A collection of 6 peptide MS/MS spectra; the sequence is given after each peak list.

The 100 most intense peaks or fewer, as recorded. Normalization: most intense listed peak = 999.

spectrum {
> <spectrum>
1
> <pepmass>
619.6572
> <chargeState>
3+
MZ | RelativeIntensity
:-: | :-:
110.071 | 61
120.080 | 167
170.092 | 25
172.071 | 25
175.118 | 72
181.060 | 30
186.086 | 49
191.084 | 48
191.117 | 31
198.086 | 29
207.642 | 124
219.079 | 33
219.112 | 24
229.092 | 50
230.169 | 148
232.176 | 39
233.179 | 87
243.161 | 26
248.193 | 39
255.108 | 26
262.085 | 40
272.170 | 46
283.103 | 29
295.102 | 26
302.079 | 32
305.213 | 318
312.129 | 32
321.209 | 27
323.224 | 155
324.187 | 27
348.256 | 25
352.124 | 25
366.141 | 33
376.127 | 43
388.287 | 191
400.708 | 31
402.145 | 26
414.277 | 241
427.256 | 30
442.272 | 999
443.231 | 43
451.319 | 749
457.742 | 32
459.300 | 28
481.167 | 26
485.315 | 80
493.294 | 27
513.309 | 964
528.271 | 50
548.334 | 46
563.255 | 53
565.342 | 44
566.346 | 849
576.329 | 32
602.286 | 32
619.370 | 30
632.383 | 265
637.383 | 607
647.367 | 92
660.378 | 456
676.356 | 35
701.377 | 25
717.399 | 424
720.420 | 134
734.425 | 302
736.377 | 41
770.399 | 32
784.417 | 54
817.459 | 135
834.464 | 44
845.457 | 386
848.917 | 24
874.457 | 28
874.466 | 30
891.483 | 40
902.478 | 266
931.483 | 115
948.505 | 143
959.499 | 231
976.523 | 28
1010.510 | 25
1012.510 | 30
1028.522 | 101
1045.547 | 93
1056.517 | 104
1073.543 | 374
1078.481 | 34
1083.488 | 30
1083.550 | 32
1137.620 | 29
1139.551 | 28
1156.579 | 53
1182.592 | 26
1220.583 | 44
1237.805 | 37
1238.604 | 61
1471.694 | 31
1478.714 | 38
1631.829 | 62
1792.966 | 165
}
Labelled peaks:
y_1: 451.319
y_2: 566.346
y_3: 637.383
y_4: 784.417
y_7: 1012.510
b_1: 442.272
b_2: 513.309
b_3: 660.378
b_4: 717.399
b_5: 845.457
b_6: 902.478
b_7: 959.499
b_8: 1073.543
b_9: 1220.583
y_2-H2O: 548.334
y_3-H2O: 619.370
y_4-CH4SO: 720.420
y_5-CH4SO: 834.464
y_6-CH4SO: 891.483
y_7-CH4SO: 948.505
b_6-NH3^2: 443.231
b_8-NH3: 1056.517
b_8-H2O^2: 528.271
b_9-CH4SO: 1156.579
a_1: 414.277
a_2: 485.315
a_3: 632.383
a_5: 817.459
a_8: 1045.547
internal-GN: 172.071
internal-GQ: 186.086
internal-M[+15.9949]A-CO: 191.084
internal-AF-CO: 191.117
internal-M[+15.9949]A: 219.079
internal-AF: 219.112
internal-GGN: 229.092
internal-NM[+15.9949]: 262.085
internal-GGNM[+15.9949]: 376.127
immonium H: 110.071
immonium F: 120.080
intact tag: 305.213
Interpretation: [+304.2071]-HAFGQGGNM[+15.9949]ADK[+304.2071] (very high)

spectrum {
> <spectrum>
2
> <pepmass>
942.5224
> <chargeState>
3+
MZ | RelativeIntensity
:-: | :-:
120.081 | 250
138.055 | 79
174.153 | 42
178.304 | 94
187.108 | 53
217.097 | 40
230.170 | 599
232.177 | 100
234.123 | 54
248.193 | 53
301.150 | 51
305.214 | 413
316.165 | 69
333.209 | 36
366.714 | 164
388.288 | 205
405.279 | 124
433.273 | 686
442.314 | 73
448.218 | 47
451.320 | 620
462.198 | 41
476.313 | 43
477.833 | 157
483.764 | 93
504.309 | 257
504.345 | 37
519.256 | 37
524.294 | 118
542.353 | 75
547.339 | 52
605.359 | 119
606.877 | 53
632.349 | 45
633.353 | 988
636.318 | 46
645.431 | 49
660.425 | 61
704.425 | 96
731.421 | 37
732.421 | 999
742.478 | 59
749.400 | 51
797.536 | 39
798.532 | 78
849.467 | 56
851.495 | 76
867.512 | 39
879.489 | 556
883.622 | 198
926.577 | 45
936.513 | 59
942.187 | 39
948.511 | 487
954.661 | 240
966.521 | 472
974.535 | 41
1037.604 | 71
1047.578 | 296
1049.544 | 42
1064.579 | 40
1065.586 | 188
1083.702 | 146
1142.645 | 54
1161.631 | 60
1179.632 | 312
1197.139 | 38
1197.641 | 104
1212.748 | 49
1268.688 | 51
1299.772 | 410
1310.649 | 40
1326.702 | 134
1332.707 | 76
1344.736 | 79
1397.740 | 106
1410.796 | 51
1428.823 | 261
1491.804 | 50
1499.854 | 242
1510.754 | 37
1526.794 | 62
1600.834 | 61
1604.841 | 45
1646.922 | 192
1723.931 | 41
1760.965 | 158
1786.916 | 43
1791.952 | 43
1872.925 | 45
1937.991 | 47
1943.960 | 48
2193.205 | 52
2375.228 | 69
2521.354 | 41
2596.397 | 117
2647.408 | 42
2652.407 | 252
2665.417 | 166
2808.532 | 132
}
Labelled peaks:
y_1: 451.320
y_2: 883.622
y_2^2: 442.314
y_3: 954.661
y_3^2: 477.833
y_4: 1083.702
y_4^2: 542.353
y_5: 1212.748
y_5^2: 606.877
y_6: 1299.772
y_7: 1428.823
y_8: 1499.854
y_9: 1646.922
y_10: 1760.965
y_13^2: 1047.578
y_14: 2193.205
y_15^2: 1161.631
y_16^2: 1197.139
b_1: 433.273
b_2: 504.309
b_3: 633.353
b_4: 732.421
b_5: 879.489
b_6: 966.521
b_7: 1065.586
b_8: 1179.632
b_9: 1326.702
b_10: 1397.740
b_11: 1526.794
b_16: 2375.228
y_7-H2O: 1410.796
b_6-H2O: 948.511
a_1: 405.279
a_2: 476.313
a_3: 605.359
a_4: 704.425
a_5: 851.495
prec-H2O^3: 936.513
internal-SV: 187.108
internal-SVN: 301.150
internal-FSVN: 448.218
internal-NFAE: 462.198
internal-AK[+304.2071]: 504.345
immonium F: 120.081
intact tag: 305.214
y_16^2 isotope: 1197.641
Interpretation: [+304.2071]-QAEVFSVNFAESEEAK[+304.2071]K[+304.2071] (very high)

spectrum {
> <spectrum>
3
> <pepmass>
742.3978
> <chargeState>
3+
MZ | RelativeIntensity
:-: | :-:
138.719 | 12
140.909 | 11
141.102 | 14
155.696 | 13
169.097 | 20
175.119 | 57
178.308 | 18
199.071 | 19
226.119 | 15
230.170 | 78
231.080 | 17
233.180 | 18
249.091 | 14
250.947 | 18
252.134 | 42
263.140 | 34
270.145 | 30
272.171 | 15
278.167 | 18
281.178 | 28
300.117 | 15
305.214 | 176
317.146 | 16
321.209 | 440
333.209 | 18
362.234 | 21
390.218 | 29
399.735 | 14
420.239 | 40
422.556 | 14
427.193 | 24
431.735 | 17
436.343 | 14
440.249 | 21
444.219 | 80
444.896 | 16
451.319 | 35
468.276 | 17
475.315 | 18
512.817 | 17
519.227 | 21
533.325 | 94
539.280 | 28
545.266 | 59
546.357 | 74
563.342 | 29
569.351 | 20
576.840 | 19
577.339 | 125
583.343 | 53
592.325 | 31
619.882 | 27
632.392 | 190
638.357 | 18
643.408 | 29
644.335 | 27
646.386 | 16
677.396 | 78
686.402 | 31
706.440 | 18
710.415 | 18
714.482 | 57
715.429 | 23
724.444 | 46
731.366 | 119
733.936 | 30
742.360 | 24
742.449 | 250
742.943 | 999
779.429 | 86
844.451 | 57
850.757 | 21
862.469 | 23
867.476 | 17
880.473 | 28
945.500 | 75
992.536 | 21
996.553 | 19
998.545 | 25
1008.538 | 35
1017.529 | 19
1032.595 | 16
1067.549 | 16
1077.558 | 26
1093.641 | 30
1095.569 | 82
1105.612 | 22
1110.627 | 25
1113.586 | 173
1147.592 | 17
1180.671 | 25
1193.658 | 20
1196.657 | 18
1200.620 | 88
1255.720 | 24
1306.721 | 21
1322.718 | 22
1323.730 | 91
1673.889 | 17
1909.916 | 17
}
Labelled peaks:
y_1: 175.119
y_4: 444.219
y_5: 545.266
y_6: 644.335
y_7: 731.366
y_8: 844.451
y_9: 945.500
y_11: 1113.586
y_12: 1200.620
b_1: 420.239
b_2: 533.325
y_4-NH3: 427.193
y_11-H2O: 1095.569
internal-PAT-H2O: 252.134
internal-PAT: 270.145
internal-TQS: 317.146
intact tag: 305.214
Interpretation: [+304.2071]-DIIM[+15.9949]TQSPATLSVTPGDR via the M+3 peak (very high)

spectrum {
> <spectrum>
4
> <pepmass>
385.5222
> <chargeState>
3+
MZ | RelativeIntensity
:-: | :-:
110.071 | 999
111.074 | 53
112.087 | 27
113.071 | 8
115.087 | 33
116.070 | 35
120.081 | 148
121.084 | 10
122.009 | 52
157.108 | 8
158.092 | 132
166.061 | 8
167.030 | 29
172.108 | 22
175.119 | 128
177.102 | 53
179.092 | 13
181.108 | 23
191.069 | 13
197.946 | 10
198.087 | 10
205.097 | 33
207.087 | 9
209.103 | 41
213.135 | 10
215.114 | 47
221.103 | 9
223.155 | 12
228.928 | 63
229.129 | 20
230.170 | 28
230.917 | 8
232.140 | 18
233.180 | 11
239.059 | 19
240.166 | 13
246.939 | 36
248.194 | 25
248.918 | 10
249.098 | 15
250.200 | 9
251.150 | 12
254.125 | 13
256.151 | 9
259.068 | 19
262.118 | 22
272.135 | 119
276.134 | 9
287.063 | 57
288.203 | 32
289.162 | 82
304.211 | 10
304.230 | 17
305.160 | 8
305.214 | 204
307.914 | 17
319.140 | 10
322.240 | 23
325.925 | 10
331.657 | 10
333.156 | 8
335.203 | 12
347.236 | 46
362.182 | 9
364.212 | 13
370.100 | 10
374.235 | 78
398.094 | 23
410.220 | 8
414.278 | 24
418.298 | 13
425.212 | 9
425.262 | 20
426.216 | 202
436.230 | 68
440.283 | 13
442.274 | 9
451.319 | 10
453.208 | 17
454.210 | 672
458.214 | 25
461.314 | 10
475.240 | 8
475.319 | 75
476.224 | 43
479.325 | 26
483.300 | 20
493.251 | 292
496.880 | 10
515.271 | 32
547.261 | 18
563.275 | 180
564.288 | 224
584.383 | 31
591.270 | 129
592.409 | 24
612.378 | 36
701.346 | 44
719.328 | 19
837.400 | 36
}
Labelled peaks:
y_1: 175.119
y_2: 232.140
y_3: 289.162
y_4: 436.230
y_5: 493.251
y_6: 564.288
y_7: 701.346
b_1: 454.210
b_2: 591.270
b_3^2: 331.657
b_4: 719.328
y_1-H2O: 157.108
y_1-NH3: 158.092
y_2-NH3: 215.114
y_3-NH3: 272.135
y_5-NH3: 476.224
y_6-NH3: 547.261
b_6-H2O^2: 453.208
a_1: 426.216
a_2: 563.275
internal-GF-CO: 177.102
internal-HA-CO: 181.108
internal-GF: 205.097
internal-HA: 209.103
internal-GFG: 262.118
internal-AGF: 276.134
internal-GFGG: 319.140
internal-AGFG: 333.156
immonium H: 110.071
immonium R-NH3: 112.087
immonium F: 120.081
intact tag: 305.214
immonium H isotope: 111.074
immonium F isotope: 121.084
Interpretation: [+304.2071]-C[+45.9877]HAGFGGR (high)

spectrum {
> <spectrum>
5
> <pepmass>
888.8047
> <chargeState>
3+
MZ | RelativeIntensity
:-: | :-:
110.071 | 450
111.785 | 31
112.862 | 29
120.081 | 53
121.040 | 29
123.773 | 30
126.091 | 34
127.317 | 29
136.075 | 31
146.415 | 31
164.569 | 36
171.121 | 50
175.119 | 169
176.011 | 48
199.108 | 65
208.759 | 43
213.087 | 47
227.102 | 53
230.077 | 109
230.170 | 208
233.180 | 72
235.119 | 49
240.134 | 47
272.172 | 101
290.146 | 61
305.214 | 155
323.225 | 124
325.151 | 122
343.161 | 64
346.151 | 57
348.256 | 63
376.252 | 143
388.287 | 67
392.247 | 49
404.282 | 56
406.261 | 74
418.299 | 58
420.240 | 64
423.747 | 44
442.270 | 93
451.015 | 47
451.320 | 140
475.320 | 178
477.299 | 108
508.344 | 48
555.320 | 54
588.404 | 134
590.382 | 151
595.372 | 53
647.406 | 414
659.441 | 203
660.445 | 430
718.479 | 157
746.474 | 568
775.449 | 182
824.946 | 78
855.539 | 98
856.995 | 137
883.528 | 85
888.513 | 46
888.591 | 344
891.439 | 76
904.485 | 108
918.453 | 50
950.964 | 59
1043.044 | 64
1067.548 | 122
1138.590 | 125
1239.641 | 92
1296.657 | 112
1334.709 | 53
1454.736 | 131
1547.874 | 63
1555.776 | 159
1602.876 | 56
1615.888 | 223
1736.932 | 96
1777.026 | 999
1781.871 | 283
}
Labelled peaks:
y_1: 175.119
y_2: 272.172
y_7: 775.449
y_8: 904.485
y_9: 1067.548
y_10: 1138.590
y_11: 1239.641
y_12: 1296.657
y_14: 1454.736
y_15: 1555.776
y_17: 1781.871
y_17^2: 891.439
b_1: 406.261
b_2: 477.299
b_3: 590.382
b_4: 647.406
b_5: 746.474
b_6: 883.528
b_6^2: 442.270
b_8^2: 555.320
y_18-H2O^2: 950.964
a_5: 718.479
a_6: 855.539
internal-PE-CO: 199.108
internal-PE: 227.102
internal-HP: 235.119
immonium H: 110.071
immonium F: 120.081
immonium Y: 136.075
intact tag: 305.214
Interpretation: [+304.2071]-TALGVHPETGTGTAYEGFLSVPR (very high)

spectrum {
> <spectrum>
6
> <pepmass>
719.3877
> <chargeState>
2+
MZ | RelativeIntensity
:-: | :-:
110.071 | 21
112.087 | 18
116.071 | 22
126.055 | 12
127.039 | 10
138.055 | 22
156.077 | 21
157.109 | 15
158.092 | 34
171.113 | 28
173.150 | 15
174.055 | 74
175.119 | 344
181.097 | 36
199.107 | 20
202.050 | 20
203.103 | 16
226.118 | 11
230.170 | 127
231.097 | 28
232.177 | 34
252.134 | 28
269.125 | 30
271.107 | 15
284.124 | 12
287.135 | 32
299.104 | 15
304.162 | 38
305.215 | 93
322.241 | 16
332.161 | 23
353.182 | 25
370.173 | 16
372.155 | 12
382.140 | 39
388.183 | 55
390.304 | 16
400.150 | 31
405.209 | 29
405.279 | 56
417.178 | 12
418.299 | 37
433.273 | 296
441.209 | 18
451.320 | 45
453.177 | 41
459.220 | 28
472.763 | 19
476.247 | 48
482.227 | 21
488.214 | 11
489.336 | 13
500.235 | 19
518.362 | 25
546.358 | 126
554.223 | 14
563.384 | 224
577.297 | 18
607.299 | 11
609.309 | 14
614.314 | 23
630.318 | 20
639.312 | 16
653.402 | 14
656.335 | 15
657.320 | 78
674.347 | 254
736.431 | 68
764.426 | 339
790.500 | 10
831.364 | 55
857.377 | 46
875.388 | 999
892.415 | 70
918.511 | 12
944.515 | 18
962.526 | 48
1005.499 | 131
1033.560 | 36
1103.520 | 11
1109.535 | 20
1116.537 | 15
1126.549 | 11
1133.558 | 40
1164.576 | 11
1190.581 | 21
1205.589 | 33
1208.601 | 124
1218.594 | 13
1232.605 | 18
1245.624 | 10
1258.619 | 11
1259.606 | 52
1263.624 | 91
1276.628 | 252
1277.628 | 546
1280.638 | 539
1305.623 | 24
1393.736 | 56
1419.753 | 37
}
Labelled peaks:
y_1: 175.119
y_2: 304.162
y_3: 405.209
y_4: 476.247
y_5: 577.297
y_6: 674.347
y_7: 892.415
y_8: 1005.499
b_1: 433.273
b_2: 546.358
b_3: 764.426
b_5: 962.526
b_6: 1033.560
y_1-H2O: 157.109
y_1-NH3: 158.092
y_2-NH3: 287.135
y_3-NH3: 388.183
y_4-NH3: 459.220
y_6-H2O: 656.335
y_6-NH3: 657.320
y_7-NH3: 875.388
b_5-H2O: 944.515
a_1: 405.279
a_2: 518.362
a_3: 736.431
internal-PT-CO: 171.113
internal-PT-H2O: 181.097
internal-PT: 199.107
internal-TE-CO: 203.103
internal-TE: 231.097
internal-LW[+31.9898]: 332.161
internal-W[+31.9898]PT: 417.178
internal-W[+31.9898]PTA: 488.214
internal-PTATE: 500.235
immonium R-NH3: 112.087
intact tag: 305.215
Interpretation: [+304.2071]-QLW[+31.9898]PTATER (high)

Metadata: The sample comes from Mus musculus. Proteomic atlas of aging across eight mouse tissues (aorta, brain, heart, kidney, liver, lung, gastrocnemius muscle, abdominal skin) from male mice aged 6, 15, 24 and 30 months, with 4 biological replicates per age. Whole-tissue lysates and, for five tissues, a low-soluble protein-enriched fraction were analysed with TMT16plex labelling, so each multiplexed run combines all ages. Peptides were produced with trypsin as the protease. Instrument of acquisition: Orbitrap Fusion Lumos.